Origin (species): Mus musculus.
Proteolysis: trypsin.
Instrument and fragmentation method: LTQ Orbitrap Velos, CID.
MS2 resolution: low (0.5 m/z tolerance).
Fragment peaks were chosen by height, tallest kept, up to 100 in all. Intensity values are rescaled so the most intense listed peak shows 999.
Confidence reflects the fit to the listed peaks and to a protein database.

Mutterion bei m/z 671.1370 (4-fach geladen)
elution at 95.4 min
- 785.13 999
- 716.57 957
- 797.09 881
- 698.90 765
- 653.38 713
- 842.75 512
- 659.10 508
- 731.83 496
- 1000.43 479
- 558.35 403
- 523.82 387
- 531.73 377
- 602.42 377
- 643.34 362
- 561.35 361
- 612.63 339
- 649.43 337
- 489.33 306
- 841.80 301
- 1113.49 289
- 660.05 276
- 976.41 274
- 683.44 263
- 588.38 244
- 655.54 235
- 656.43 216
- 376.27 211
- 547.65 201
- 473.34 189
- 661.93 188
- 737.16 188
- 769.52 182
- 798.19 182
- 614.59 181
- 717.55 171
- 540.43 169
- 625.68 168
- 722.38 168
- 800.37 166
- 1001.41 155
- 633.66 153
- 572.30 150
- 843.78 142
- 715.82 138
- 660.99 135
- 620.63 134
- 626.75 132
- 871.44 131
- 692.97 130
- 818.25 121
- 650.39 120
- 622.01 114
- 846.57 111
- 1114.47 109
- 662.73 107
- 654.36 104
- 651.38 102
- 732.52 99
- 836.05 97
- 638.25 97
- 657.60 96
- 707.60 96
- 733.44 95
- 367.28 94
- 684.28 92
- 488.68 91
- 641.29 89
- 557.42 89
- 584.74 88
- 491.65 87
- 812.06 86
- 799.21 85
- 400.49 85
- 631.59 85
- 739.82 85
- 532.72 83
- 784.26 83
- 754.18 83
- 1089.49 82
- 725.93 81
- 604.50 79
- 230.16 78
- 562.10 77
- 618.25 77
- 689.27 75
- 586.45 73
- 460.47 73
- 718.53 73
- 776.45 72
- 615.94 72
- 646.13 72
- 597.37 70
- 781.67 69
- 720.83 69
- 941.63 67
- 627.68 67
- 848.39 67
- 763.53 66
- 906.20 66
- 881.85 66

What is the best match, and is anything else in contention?
(tmt)-AISAC(nem)AELHDLK(tmt)EEVLK(tmt)
Chance of being right: 0.99
Runners-up: -

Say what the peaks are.
  376.27 y1+
  473.34 a3+
  489.33 y2+
  523.82 y9+++
  557.42 b8++
  561.35 y10+++
  572.30 b4+
  588.38 y3+
  602.42 y6++
  604.50 y11+++
  612.63 b12+++
  625.68 b9++
  659.10 y7++
  683.44 b10++
  698.90 b14+++
  716.57 y8++
  731.83 b15+++
  739.82 b11++
  785.13 y9++
  800.37 b5+
  841.80 y10++
  846.57 y5+
  871.44 b6+
  906.20 y11++
  941.63 y12++
  1000.43 b7+
  1001.41 b7+ 13C
  1113.49 b8+
  1114.47 b8+ 13C

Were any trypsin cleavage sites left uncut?
Missed after K12; count 1.